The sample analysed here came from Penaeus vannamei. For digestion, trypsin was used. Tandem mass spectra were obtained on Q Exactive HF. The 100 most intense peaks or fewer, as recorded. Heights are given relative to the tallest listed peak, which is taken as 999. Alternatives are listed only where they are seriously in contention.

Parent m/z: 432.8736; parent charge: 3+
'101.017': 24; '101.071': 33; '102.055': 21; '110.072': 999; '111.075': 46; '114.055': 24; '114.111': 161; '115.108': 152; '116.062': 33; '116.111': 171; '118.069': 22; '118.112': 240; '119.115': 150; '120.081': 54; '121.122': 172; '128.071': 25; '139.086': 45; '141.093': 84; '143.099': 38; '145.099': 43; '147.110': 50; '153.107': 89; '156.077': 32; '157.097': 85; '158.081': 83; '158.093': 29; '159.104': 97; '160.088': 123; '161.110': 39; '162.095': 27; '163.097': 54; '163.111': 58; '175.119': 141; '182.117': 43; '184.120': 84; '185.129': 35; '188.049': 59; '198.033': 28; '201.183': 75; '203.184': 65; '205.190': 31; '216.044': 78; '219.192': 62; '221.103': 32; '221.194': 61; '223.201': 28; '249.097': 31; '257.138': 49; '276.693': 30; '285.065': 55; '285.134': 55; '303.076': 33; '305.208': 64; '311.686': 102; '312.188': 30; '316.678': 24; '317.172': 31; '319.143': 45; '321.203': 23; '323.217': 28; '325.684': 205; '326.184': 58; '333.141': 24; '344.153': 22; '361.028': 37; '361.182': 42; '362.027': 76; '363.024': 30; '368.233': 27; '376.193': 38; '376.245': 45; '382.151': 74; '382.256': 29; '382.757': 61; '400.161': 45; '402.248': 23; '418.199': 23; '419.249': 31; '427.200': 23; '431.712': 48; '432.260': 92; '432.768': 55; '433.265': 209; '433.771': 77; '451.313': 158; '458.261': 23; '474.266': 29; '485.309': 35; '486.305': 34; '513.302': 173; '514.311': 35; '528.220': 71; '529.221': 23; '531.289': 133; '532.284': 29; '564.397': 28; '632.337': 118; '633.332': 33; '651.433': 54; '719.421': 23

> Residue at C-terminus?
Residue: arginine (R).

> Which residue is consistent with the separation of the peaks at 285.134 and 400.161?
The spacing of 115.027 matches aspartate (D), whose residue mass is 115.027.

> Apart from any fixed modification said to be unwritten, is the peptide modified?
No, nothing to report.

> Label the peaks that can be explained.
101.071: imm. Q
102.055: imm. E
110.072: imm. H
111.075: imm. H isotope
114.111: reporter
115.108: reporter
116.111: reporter
118.112: reporter
119.115: reporter
121.122: reporter
158.093: y1-NH3
175.119: y1
257.138: a2
285.134: b2
333.141: b5++
344.153: y3-NH3
361.182: y3
376.193: y7-H2O++
382.151: b3-H2O
400.161: b3
427.200: precursor-NH3+++
474.266: y4
528.220: b4
529.221: b4 isotope
531.289: y5
632.337: y6

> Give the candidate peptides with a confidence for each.
HFDQHTGLGER
Posterior probability: 99%

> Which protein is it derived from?
Caspase 2 (R4PWN6), residues 75 to 85; number of other genes with the same peptide: 1.

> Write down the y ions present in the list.
y1, y3, y4, y5 and y6.

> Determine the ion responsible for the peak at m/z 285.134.
The ion observed at m/z 285.134 is b2. It represents the first 2 residues (HF), charge 1+.

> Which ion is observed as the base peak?
The annotation at m/z 110.072 is imm. H, which stands for the immonium ion of histidine.